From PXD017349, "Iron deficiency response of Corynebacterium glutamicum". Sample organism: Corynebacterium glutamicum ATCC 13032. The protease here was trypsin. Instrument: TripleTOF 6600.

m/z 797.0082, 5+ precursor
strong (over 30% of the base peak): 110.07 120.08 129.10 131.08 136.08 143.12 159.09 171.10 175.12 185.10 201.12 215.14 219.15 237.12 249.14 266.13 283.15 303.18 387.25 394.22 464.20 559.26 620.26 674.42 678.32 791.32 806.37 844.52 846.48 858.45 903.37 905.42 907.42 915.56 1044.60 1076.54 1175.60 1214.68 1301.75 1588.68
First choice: SALNTIGAHSEHTVMIGDRMDTDVKSGLEAGLSTVLVR
Certainty: 60%
Measured neutral mass: 3980.005 Da
Peaks accounted for: 175.12 (y1), 915.56 (y9), 110.07 (immonium H), 844.52 (y8), 674.42 (y6), 1044.60 (y10), 131.08 (a2), 1301.75 (y13)